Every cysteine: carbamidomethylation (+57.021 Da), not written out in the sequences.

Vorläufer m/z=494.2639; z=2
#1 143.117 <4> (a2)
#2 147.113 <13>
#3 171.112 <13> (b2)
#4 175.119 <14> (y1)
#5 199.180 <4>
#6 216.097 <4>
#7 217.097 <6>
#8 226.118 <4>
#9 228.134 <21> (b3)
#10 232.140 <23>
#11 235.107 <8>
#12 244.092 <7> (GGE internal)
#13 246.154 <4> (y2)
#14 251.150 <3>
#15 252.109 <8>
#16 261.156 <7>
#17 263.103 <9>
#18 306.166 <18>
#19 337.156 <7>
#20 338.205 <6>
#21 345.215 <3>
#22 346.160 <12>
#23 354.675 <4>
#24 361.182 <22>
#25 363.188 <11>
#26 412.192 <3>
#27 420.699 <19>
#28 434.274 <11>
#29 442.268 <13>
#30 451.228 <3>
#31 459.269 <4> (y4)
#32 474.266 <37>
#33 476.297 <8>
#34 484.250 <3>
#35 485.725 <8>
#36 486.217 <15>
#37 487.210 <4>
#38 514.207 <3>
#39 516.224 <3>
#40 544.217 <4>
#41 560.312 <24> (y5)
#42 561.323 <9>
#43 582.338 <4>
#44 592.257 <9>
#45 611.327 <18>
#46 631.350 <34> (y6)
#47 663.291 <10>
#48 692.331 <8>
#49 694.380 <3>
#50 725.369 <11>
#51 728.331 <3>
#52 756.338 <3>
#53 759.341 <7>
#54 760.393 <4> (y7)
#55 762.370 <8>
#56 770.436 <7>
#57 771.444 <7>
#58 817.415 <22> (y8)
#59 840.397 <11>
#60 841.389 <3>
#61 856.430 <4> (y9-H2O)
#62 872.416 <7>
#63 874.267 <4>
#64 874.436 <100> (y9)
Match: IGGEATNVAR (prob. 99%)
Modifications: none | Elemental formula: C40H70N14O15 | Monoisotopic mass: 986.5145 Da | Explained intensity: 37% | Bond coverage: 8 of 9 | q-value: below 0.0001 | Neutral mass: 986.513 Da

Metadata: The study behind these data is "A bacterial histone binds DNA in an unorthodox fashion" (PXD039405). Experimental condition: organism: Bdellovibrio bacteriovorus; material: cells; extract: whole cell extract; method: Q Exactive, HCD, 120 min gradient. The protein sample was treated with trypsin for digestion. MS/MS fragmentation: HCD.